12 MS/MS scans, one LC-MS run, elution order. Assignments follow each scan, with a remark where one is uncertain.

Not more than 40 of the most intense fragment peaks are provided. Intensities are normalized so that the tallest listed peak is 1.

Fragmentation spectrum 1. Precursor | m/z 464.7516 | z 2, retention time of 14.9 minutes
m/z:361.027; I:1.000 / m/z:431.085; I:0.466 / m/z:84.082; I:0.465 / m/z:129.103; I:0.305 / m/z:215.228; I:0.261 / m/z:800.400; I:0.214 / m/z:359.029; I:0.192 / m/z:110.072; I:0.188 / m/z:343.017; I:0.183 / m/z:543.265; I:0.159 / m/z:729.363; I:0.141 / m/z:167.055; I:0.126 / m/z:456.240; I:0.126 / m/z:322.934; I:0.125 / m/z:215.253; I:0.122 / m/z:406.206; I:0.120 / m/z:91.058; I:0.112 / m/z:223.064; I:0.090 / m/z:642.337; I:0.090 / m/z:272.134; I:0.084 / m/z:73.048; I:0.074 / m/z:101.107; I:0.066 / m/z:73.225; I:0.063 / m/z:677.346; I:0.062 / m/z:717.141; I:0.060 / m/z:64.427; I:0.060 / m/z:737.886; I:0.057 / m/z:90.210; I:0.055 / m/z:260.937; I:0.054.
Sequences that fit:
1. KASVHSSGR	99%
Modifications: none; Elemental formula: C37H65N15O13; Calculated monoisotopic mass: 927.4886 Da; Precursor neutral mass: 927.489 Da
Peaks accounted for: 84.08 -> immonium K-NH3, 101.11 -> a1, 110.07 -> immonium H, 272.13 -> y5++, 406.21 -> y4, 456.24 -> precursor-NH3++, 543.27 -> y5, 642.34 -> y6, 729.36 -> y7, 800.40 -> y8

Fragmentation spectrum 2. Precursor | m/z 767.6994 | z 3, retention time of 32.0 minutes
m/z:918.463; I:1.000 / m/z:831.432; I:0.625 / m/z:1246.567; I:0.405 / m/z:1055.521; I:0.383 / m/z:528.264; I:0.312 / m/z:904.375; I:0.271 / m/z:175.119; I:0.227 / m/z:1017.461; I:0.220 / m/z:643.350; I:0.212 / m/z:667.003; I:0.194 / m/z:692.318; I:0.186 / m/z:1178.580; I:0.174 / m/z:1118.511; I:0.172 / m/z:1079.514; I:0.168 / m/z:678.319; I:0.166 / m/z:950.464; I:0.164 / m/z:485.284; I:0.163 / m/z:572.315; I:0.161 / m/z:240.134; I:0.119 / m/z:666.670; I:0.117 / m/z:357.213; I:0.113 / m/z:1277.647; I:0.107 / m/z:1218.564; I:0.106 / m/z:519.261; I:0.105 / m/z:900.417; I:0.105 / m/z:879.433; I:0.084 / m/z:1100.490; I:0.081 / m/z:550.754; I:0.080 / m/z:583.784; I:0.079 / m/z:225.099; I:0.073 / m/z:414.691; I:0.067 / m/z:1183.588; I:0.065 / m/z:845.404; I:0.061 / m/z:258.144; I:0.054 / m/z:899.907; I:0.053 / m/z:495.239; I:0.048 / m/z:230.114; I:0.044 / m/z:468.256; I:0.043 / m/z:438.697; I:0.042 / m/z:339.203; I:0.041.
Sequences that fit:
1. MGDGRAGAGMITQHSSTASPVNR	90%
Modifications: none; Elemental formula: C91H153N33O33S2; Calculated monoisotopic mass: 2300.0750 Da; Precursor neutral mass: 2300.076 Da
Peaks accounted for: 175.12 -> y1, 225.10 -> int. HS, 230.11 -> int. TQ, 468.26 -> y4-NH3, 485.28 -> y4, 519.26 -> y10-H2O++, 528.26 -> y10++, 550.75 -> b12-H2O++, 572.32 -> y5, 583.78 -> y11-NH3++, 643.35 -> y6, 666.67 -> y20+++, 667.00 -> y20+++ M+1, 692.32 -> b14++, 831.43 -> y8, 899.91 -> b19-H2O++, 900.42 -> b19-H2O++ M+1, 904.38 -> b10, 918.46 -> y9, 1017.46 -> b11, 1055.52 -> y10, 1100.49 -> b12-H2O, 1118.51 -> b12, 1183.59 -> y11, 1218.56 -> a13, 1246.57 -> b13

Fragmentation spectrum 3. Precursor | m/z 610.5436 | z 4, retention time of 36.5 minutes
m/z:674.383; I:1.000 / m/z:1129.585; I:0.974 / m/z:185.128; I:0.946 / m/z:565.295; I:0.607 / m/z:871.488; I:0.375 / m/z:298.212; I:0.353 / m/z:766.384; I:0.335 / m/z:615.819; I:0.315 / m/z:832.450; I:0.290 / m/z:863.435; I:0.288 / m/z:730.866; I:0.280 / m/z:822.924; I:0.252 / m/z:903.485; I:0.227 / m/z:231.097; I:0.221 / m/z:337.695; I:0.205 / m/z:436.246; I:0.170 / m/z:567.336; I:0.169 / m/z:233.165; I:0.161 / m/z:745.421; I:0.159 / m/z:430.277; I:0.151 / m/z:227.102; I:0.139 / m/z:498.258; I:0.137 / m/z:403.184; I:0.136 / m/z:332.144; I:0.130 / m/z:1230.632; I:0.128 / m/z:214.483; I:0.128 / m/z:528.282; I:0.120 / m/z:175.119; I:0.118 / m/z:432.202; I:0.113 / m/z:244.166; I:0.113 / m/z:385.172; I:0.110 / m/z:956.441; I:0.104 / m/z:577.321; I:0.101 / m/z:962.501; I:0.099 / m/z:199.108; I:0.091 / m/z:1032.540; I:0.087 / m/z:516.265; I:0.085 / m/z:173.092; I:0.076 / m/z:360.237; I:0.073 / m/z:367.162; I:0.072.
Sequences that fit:
1. LFKEHDGELTGDEENSAHALAR	60%
Precursor neutral mass: 2438.145 Da
Peaks accounted for: 175.12 -> y1, 233.17 -> a2, 430.28 -> y4, 567.34 -> y5, 956.44 -> b8

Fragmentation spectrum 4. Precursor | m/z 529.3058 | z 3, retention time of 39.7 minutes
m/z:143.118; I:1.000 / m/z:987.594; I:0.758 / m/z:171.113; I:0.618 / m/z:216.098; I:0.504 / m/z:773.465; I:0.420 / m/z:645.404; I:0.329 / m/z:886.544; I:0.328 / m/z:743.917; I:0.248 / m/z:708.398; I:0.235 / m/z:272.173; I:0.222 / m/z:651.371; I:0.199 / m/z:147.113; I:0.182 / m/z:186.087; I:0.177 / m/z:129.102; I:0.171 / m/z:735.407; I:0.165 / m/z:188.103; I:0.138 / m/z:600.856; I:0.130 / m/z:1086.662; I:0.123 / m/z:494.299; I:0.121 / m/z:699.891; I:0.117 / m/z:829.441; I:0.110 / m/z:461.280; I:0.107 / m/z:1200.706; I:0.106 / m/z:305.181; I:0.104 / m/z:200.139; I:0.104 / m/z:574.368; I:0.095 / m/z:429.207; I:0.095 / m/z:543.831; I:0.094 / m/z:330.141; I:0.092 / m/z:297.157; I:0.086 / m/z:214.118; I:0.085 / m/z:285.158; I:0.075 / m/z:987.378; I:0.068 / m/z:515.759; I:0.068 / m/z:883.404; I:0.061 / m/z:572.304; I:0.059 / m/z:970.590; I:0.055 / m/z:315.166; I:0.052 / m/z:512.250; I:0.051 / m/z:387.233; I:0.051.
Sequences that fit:
1. VANTNVTLQALRGTK	99%
Modifications: none; Elemental formula: C67H120N22O22; Calculated monoisotopic mass: 1584.8948 Da; Precursor neutral mass: 1584.896 Da
Peaks accounted for: 129.10 -> y1-H2O, 143.12 -> a2, 147.11 -> y1, 171.11 -> b2, 186.09 -> int. AN, 188.10 -> int. NT-CO, 214.12 -> int. NV, 216.10 -> int. NT, 285.16 -> b3, 297.16 -> int. TNV-H2O, 305.18 -> y3, 315.17 -> int. TNV, 330.14 -> int. NTN, 387.23 -> y7++, 429.21 -> int. NTNV, 461.28 -> y4, 494.30 -> y9++, 543.83 -> y10++, 574.37 -> y5, 600.86 -> y11++, 645.40 -> y6, 651.37 -> y12++, 699.89 -> y13-NH3++, 708.40 -> y13++, 735.41 -> y14-NH3++, 743.92 -> y14++, 773.47 -> y7, 886.54 -> y8, 987.59 -> y9, 1086.66 -> y10, 1200.71 -> y11

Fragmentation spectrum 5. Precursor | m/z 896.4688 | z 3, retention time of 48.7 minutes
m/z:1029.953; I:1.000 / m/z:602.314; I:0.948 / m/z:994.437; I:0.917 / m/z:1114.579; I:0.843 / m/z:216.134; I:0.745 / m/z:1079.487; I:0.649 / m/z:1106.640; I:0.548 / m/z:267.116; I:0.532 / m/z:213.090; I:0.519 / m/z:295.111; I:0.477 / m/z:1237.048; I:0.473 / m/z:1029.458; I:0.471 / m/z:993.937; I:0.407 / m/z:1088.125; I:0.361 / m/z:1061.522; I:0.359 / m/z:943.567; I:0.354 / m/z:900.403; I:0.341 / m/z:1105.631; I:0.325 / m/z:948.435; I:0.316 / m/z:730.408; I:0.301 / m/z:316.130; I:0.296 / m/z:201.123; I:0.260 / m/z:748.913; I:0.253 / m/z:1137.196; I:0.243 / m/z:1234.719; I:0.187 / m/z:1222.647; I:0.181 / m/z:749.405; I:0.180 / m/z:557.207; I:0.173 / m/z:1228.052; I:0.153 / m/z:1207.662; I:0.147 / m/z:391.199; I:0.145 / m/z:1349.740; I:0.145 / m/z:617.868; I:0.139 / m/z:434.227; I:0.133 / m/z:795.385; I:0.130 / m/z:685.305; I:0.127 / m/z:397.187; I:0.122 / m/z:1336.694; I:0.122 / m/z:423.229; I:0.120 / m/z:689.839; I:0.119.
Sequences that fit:
1. MISKPIDSKDVHELVLSKEDFEK	60%
Precursor neutral mass: 2686.385 Da
Peaks accounted for: 423.23 -> y3, 795.39 -> y6, 1114.58 -> y19++, 1207.66 -> y10, 1336.69 -> y11

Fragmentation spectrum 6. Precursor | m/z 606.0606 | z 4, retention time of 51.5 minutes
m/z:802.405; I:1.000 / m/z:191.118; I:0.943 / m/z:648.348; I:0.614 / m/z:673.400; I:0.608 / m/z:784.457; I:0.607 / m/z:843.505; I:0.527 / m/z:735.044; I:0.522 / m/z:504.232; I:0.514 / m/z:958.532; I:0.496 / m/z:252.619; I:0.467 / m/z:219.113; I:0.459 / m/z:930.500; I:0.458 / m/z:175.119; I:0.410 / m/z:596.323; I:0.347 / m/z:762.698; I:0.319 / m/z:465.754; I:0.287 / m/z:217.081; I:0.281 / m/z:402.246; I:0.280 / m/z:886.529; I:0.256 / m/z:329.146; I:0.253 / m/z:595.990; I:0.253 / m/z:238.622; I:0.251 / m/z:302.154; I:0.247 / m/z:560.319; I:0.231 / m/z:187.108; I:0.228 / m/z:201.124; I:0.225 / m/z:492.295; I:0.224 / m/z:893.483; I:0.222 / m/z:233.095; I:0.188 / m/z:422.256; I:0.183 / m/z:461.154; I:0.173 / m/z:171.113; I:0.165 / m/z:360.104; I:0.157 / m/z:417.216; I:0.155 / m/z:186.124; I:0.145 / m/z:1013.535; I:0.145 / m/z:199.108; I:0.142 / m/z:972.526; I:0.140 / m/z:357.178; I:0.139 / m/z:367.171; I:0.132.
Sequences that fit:
1. AFMEPLRSNASTSVKGDLDLNR	90%
Modifications: none; Elemental formula: C102H169N31O35S; Calculated monoisotopic mass: 2420.2118 Da; Precursor neutral mass: 2420.213 Da
Peaks accounted for: 175.12 -> y1, 191.12 -> a2, 219.11 -> b2, 402.25 -> y3, 465.75 -> y8++, 648.35 -> y18+++, 735.04 -> y20+++, 802.41 -> y7, 930.50 -> y8
Likely also present: HGATHVFASKESEITDEDIDGILERGAK (5+, m/z 605.90): 367.17 -> b4, 504.23 -> b5, 560.32 -> y5, 673.40 -> y6, 843.51 -> y8, 958.53 -> y9

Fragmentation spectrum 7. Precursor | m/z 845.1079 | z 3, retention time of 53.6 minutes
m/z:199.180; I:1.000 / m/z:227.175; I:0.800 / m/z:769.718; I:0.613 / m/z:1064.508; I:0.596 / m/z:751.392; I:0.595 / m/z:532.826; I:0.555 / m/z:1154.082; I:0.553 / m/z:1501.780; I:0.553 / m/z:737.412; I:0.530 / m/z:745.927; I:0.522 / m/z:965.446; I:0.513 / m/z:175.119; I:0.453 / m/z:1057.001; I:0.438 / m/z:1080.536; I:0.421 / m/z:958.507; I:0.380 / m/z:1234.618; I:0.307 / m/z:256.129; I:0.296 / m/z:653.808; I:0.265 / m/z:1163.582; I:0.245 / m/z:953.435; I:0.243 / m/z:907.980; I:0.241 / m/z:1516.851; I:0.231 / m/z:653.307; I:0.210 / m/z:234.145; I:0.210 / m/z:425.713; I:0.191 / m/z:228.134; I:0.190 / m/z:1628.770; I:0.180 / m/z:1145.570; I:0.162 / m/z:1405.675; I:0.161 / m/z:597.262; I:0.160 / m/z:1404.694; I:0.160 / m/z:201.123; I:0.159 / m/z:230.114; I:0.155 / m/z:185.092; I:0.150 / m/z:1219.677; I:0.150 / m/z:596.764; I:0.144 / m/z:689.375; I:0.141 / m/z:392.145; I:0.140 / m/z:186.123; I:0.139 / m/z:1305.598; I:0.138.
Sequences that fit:
1. LLFDETQGKPAVAVVDNGRGMTSK	90%
Modifications: none; Elemental formula: C109H181N31O36S; Calculated monoisotopic mass: 2532.3006 Da; Precursor neutral mass: 2532.302 Da
Peaks accounted for: 186.12 -> int. GK, 199.18 -> a2, 227.18 -> b2, 230.11 -> int. TQ, 234.15 -> y2, 392.15 -> int. FDE, 425.71 -> y8++, 751.39 -> y15++, 769.72 -> y22+++, 907.98 -> y18++, 958.51 -> y19++, 965.45 -> y9, 1064.51 -> y10, 1080.54 -> y21++, 1145.57 -> y11-H2O, 1154.08 -> y22++, 1163.58 -> y11, 1234.62 -> y12, 1501.78 -> y15

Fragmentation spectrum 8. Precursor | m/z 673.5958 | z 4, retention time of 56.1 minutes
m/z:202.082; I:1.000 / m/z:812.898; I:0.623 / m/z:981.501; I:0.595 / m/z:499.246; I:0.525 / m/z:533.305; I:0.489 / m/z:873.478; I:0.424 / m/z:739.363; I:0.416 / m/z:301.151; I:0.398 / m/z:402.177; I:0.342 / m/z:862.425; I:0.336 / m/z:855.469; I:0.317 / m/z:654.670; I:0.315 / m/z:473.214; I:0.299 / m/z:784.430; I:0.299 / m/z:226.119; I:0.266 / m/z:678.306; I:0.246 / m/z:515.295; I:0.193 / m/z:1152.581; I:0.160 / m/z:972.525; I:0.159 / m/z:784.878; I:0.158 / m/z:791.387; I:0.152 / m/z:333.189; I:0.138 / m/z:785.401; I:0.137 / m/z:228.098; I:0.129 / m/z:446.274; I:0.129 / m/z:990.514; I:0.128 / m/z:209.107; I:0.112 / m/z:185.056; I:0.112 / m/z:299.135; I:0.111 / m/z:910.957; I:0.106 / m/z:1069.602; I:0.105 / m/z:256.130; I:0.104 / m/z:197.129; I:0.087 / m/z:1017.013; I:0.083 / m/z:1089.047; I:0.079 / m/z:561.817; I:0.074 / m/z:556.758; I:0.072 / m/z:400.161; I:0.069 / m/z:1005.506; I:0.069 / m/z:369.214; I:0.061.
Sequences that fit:
1. SNVLTGSAPQQDFDKLKALGGENSSK	90%
Modifications: none; Elemental formula: C114H187N33O42; Calculated monoisotopic mass: 2690.3511 Da; Precursor neutral mass: 2690.354 Da
Peaks accounted for: 185.06 -> b2-NH3, 202.08 -> b2, 209.11 -> y4-H2O++, 256.13 -> int. SAP, 301.15 -> b3, 654.67 -> y18+++, 678.31 -> y7, 791.39 -> y8, 862.43 -> y9, 981.50 -> y18++, 990.51 -> y10, 1017.01 -> y19++, 1089.05 -> y21++

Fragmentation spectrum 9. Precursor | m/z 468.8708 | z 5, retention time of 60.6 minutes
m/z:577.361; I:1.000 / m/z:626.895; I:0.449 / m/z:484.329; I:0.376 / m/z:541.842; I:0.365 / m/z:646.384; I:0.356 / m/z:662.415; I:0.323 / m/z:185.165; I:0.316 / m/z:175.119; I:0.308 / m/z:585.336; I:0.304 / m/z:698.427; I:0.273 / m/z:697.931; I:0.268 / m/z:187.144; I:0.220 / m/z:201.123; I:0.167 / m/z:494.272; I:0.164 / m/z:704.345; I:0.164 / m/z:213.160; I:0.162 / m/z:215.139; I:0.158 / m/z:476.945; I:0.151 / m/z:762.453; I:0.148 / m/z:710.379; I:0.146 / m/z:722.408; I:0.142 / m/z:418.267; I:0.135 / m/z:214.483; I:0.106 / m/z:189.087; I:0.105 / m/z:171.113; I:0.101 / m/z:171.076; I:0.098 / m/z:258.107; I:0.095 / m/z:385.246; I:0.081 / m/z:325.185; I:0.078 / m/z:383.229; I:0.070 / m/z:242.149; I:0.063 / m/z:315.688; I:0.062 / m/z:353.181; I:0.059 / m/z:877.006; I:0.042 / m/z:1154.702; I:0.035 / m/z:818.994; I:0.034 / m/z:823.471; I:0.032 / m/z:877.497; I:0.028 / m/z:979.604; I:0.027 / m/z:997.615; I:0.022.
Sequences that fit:
1. VLSTSTDLEAAVADALKKPVRR	90%
Modifications: none; Elemental formula: C101H178N30O33; Calculated monoisotopic mass: 2339.3173 Da; Precursor neutral mass: 2339.318 Da
Peaks accounted for: 171.08 -> int. ST-H2O, 171.11 -> int. AV, 175.12 -> y1, 185.17 -> a2, 189.09 -> int. ST, 201.12 -> int. LS, 213.16 -> b2, 242.15 -> int. AAV, 258.11 -> int. ADA, 383.23 -> b4-H2O, 385.25 -> y10+++, 418.27 -> y11+++, 484.33 -> y8++, 541.84 -> y9++, 577.36 -> y10++, 626.90 -> y11++, 662.42 -> y12++, 697.93 -> y13++, 698.43 -> y13++ M+1, 704.35 -> b7, 762.45 -> y14++, 818.99 -> y15++

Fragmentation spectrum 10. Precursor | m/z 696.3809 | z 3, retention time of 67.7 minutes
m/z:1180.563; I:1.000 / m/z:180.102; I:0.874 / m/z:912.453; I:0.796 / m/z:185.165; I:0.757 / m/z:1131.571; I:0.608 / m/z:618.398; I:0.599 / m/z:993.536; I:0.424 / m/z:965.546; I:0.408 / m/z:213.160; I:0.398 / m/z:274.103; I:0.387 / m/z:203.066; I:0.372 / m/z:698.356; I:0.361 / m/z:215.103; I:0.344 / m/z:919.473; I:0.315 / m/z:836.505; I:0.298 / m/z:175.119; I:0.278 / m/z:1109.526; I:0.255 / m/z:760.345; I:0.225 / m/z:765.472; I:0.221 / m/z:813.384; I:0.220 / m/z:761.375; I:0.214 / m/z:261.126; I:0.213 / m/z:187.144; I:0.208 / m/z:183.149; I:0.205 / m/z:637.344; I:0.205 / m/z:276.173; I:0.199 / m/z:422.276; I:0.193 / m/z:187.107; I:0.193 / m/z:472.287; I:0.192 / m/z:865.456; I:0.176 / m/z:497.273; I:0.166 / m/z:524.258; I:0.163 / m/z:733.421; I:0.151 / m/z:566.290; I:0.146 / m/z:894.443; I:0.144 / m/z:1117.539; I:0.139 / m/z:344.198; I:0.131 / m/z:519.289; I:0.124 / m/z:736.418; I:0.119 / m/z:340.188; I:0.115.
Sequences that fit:
1. VDAANRLGDPLEAFPVFKK	90%
Modifications: none; Elemental formula: C96H151N25O27; Calculated monoisotopic mass: 2086.1211 Da; Precursor neutral mass: 2086.121 Da
Peaks accounted for: 187.11 -> a2, 215.10 -> b2, 340.19 -> int. PLE, 344.20 -> int. FPV, 422.28 -> y3, 618.40 -> y5, 637.34 -> y11-NH3++, 765.47 -> y6, 836.51 -> y7, 894.44 -> b9-H2O, 912.45 -> b9, 965.55 -> y8

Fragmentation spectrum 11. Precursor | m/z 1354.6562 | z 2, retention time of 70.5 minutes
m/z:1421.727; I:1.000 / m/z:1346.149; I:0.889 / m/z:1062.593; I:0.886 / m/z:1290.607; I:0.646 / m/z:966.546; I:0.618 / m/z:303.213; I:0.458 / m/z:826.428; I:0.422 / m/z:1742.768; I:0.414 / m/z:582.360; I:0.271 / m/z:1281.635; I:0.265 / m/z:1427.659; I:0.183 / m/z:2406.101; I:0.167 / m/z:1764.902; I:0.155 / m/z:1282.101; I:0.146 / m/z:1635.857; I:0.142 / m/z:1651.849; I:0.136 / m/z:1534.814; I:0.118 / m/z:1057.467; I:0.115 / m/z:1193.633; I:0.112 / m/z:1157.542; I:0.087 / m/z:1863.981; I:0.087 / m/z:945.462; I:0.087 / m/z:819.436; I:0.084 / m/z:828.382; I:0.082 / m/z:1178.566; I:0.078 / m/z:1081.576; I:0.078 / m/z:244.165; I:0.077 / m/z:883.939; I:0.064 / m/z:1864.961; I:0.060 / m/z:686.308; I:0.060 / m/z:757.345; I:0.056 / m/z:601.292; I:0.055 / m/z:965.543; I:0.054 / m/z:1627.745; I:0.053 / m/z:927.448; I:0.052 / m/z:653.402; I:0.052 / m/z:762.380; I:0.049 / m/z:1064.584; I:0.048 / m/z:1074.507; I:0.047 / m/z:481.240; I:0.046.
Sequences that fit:
1. GFAYVQFEDVRDAEDALHNLDRK	90%
Modifications: none; Elemental formula: C119H178N34O39; Calculated monoisotopic mass: 2707.2990 Da; Precursor neutral mass: 2707.298 Da
Peaks accounted for: 303.21 -> y2, 481.24 -> int. FAYV, 826.43 -> y14++, 883.94 -> y15++, 966.55 -> y8, 1057.47 -> b9, 1081.58 -> y9, 1346.15 -> precursor-NH3++, 1427.66 -> b12, 1627.75 -> b14, 1651.85 -> y14, 1742.77 -> b15, 2406.10 -> b21
Likely also present: AAASAQTSSAVETLPMMPPQSAPIQPK (2+, m/z 1355.19): 244.17 -> y2, 582.36 -> y5, 601.29 -> b7, 653.40 -> y6, 945.46 -> b11, 965.54 -> y9, 1062.59 -> y10, 1074.51 -> b12, 1193.63 -> y11, 1421.73 -> y13, 1534.81 -> y14, 1635.86 -> y15, 1764.90 -> y16, 1863.98 -> y17

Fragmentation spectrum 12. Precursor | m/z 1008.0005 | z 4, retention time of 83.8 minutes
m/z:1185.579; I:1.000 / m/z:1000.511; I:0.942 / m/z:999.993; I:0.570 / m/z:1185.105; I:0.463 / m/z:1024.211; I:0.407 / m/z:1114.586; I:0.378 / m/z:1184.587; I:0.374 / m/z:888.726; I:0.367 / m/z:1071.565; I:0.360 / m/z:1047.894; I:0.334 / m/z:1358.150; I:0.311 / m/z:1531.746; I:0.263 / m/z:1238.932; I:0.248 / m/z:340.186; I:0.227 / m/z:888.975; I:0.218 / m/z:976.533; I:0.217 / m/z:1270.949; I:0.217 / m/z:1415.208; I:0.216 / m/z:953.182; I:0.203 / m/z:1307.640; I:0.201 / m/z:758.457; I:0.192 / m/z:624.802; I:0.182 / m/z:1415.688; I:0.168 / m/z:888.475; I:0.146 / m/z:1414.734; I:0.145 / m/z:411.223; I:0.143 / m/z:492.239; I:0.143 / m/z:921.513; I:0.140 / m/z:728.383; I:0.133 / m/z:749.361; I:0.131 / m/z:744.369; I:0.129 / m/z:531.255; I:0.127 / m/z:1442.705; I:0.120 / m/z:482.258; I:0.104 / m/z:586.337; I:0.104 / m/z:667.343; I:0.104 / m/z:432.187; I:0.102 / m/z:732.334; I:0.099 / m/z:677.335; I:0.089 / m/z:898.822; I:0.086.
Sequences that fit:
1. AFPYGNVAFPHLTSSAPSWPSLVDTTKQWDYYARR	90%
Modifications: none; Elemental formula: C188H266N48O52; Calculated monoisotopic mass: 4027.9646 Da; Precursor neutral mass: 4027.973 Da
Peaks accounted for: 432.19 -> int. PYGN, 531.26 -> int. PYGNV, 728.38 -> y5, 732.33 -> b7-NH3, 744.37 -> y11++, 749.36 -> b7, 999.99 -> y16++, 1185.11 -> y19++, 1270.95 -> y33+++, 1307.64 -> y22++, 1358.15 -> y23++, 1415.69 -> b13, 1531.75 -> y26++

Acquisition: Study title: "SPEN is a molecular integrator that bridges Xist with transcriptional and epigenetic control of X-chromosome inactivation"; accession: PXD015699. The origin of the sample is Mus musculus. Proteolysis: trypsin. Spectra were recorded on Q Exactive HF-X using HCD fragmentation.